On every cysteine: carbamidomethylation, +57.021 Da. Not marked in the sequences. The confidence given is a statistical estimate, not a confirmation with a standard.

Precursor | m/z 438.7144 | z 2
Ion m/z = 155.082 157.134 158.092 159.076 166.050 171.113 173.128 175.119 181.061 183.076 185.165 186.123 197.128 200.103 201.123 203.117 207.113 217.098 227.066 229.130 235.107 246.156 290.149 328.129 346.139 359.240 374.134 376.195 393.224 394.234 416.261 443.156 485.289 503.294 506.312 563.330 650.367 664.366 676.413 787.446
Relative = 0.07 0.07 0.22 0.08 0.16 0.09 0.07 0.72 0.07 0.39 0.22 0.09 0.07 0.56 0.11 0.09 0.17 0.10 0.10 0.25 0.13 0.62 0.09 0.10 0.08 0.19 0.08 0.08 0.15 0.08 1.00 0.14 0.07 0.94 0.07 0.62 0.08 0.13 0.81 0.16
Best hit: M(ox)TPGDLAR, 95%
Modifications: oxidation on M1
Chemical formula: C35H61N11O13S
Monoisotopic mass: 875.4171 Da
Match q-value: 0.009
Species: Ruegeria pomeroyi
Residues the ladder does not order: M1-P3, G4-D5
Identified fragments:
- 175.12: y1
- 246.16: y2
- 359.24: y3
- 346.14: b3
- 158.09: y1-NH3
- 229.13: y2-NH3
- 328.13: b3-H2O
Probable second peptide in the scan: AQLGLFAR (2+), giving b2 200.10, y3 393.22, y4 506.31, y5 563.33, y6 676.41

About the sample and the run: Species in the dataset: Alteromonas macleodii and Ruegeria pomeroyi DSS-3. The proteins were cleaved with trypsin. These spectra were measured on Orbitrap Fusion.